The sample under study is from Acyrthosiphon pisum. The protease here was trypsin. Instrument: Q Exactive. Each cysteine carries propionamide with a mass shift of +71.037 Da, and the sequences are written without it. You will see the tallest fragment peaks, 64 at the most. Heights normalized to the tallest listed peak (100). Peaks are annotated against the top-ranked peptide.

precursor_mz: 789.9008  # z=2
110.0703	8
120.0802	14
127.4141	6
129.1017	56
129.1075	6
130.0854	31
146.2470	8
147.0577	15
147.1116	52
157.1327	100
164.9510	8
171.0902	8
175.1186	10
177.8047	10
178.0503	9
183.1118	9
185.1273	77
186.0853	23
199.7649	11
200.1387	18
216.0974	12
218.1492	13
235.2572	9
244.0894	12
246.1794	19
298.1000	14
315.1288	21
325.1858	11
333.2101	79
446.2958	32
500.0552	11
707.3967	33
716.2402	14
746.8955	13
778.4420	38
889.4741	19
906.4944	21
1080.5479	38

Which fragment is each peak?
120.0802 [Imm-F], 129.1017 [y1-H2O+], 130.0854 [y1-NH3+], 147.1116 [y1+], 157.1327 [a2+], 185.1273 [b2+], 186.0853 [int. AN], 216.0974 [int. NE-CO], 244.0894 [int. NE], 246.1794 [y2+], 315.1288 [int. ANE], 333.2101 [y3+], 446.2958 [y4+], 707.3967 [y6+], 778.4420 [y7+], 889.4741 [y8-NH3+], 906.4944 [y8+], 1080.5479 [y9+]

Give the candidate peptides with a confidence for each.
AIANECQANFISVK
Confidence: 99%

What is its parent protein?
vesicle-fusing ATPase (A0A8R2A7T7), residues 528 to 541.

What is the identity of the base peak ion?
For m/z 157.1327, the assignment is a2+: the first 2 residues (AI), charge 1+, minus CO.